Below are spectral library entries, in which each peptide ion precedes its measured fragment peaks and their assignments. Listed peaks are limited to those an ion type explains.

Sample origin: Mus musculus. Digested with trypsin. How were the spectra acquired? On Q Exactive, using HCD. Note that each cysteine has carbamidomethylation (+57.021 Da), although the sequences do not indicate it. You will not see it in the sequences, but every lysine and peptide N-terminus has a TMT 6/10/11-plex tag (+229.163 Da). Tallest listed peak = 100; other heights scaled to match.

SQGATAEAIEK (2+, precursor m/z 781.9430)
101.071, 2 [imm Q]; 102.055, 3 [imm E]; 230.170, 100 [intact tag]; 289.207, 12 [a1]; 317.202, 18 [b1]; 359.250, 2 [y1-NH3]; 376.275, 62 [y1]; 417.265, 9 [a2]; 427.252, 3 [b2-H2O]; 445.260, 13 [b2]
502.283, 14 [b3]; 505.318, 24 [y2]; 545.323, 11 [a4]; 573.320, 16 [b4]; 618.403, 11 [y3]; 646.374, 7 [a5]; 674.365, 18 [b5]; 689.439, 18 [y4]; 745.401, 9 [b6]; 773.436, 3 [parent-NH3(2+)]
773.936, 4 [parent-NH3(2+) iso1]; 818.482, 3 [y5]; 846.451, 3 [a7]; 874.450, 18 [b7]; 889.518, 3 [y6]; 945.482, 14 [b8]; 1058.562, 8 [b9]; 1061.594, 3 [y8]; 1187.612, 4 [b10]
Conf.: firm

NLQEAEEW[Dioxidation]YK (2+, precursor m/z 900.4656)
101.072, 2 [imm Q]; 136.076, 14 [imm Y]; 230.170, 100 [intact tag]; 316.219, 12 [a1]; 344.214, 53 [b1]; 376.276, 40 [y1]; 429.303, 12 [a2]; 457.298, 21 [b2]; 539.340, 28 [y2]; 557.360, 4 [a3]
585.356, 18 [b3]; 686.401, 4 [a4]; 714.398, 20 [b4]; 740.382, 13 [y3-NH3]; 757.405, 5 [y3]; 785.439, 7 [b5]; 886.449, 6 [y4]; 891.959, 5 [parent-NH3(2+)]; 892.453, 6 [parent-NH3(2+) iso1]; 914.478, 10 [b6]
1015.495, 4 [y5]; 1043.523, 4 [b7]; 1044.526, 4 [b7 iso1]; 1086.533, 6 [y6]; 1087.536, 6 [y6 iso1]; 1215.569, 3 [y7]; 1216.577, 4 [y7 iso1]; 1261.592, 3 [b8]
Conf.: good